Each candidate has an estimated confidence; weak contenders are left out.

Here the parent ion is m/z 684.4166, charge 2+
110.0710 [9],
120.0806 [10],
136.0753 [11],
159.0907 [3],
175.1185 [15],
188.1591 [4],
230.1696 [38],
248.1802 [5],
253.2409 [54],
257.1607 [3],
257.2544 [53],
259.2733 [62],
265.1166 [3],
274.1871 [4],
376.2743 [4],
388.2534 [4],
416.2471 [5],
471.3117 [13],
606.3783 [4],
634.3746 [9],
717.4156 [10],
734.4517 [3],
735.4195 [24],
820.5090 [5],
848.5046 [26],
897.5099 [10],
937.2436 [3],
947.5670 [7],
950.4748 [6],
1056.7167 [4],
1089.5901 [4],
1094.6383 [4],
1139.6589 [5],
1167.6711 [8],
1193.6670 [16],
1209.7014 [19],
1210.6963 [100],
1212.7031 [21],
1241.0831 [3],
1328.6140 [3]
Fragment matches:
* 120.0806 = imm(F)
* 136.0753 = imm(Y)
* 175.1185 = y1+
* 230.1696 = whole tag
* 257.1607 = y2-NH3+
* 274.1871 = y2+
* 416.2471 = b5-NH3++
* 471.3117 = b2+
* 606.3783 = a3+
* 634.3746 = b3+
* 717.4156 = b4-H2O+
* 734.4517 = y6+
* 735.4195 = b4+
* 820.5090 = a5+
* 848.5046 = b5+
* 897.5099 = y7+
* 947.5670 = b6+
* 1094.6383 = b7+
Possible sequences:
* (ac)-AK(tmt)YTIVFVR (0.99)
PTMs: acetylation on the N-terminus and a TMT 6/10/11-plex tag on K2
Mass error: +0.8 ppm
Cleavages seen: 7 of 8
Species: Mytilus galloprovincialis

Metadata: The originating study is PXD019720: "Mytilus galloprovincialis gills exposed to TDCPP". The sample comes from Mytilus galloprovincialis. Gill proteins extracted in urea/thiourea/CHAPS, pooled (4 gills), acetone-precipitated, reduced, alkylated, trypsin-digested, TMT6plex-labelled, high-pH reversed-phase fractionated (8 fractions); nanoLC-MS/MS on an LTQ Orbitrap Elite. Sample conditions: run type: fraction series; material: gills; mixed conditions: control, solvent control (acetone) and TDCPP 10 µg/L at 7 and 28 days; extract: high pH reversed-phase peptide fraction; fraction: fraction 7. For digestion, trypsin was used. Acquired on LTQ Orbitrap Elite.